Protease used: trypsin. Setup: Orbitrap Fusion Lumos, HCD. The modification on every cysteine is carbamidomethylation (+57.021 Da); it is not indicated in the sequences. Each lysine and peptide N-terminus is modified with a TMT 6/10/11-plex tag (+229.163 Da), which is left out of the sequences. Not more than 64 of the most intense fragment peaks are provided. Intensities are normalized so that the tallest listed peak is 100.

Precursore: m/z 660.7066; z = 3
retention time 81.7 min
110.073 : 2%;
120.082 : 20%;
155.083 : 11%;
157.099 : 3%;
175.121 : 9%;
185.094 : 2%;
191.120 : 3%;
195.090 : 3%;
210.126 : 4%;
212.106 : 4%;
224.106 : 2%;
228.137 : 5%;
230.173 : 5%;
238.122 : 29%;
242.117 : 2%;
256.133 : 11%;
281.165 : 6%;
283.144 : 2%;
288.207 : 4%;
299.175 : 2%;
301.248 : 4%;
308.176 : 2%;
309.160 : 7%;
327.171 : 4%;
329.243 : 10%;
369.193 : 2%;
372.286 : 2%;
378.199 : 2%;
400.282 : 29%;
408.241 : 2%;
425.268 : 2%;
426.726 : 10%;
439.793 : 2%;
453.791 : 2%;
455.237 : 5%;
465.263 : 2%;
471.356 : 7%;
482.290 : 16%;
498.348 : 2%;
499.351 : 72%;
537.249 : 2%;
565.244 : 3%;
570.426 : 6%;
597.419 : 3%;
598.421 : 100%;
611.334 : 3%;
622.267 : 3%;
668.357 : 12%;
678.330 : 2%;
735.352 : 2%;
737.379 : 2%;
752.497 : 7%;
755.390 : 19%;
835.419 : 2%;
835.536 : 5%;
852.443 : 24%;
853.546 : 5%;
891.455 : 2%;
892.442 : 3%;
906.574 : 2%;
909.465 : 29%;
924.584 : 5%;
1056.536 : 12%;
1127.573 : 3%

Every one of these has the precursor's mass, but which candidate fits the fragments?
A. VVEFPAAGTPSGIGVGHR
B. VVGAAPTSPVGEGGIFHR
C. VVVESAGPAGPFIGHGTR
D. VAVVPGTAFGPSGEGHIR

VAVVPGTAFGPSGEGHIR, candidate D. Ion matches (b and y): 3 for A, 2 for B, 2 for C and 21 for D.

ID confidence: 0.99
Peak identities:
H immonium	110.073
F immonium	120.082
int PG	155.083
int PS-CO	157.099
y1	175.121
int PS	185.094
int GH	195.090
int GPS-H2O	224.106
tag ion	230.173
int PGT-H2O	238.122
int GPS	242.117
int PGT	256.133
y2	288.207
a1	301.248
int GHI	308.176
int PGTA	327.171
b1	329.243
y7-H2O++	369.193
a2	372.286
y7++	378.199
b2	400.282
y3-NH3	408.241
y3	425.268
y8++	426.726
y9++	455.237
y4-NH3	465.263
a3	471.356
y4	482.290
b3	499.351
int PSGEGH	565.244
a4	570.426
b4	598.421
y5	611.334
y6	668.357
y7-H2O	737.379
b6	752.497
y7	755.390
y8-NH3	835.419
b7-H2O	835.536
y8	852.443
b7	853.546
y9-H2O	891.455
y9-NH3	892.442
b8-H2O	906.574
y9	909.465
b8	924.584
y10	1056.536
y11	1127.573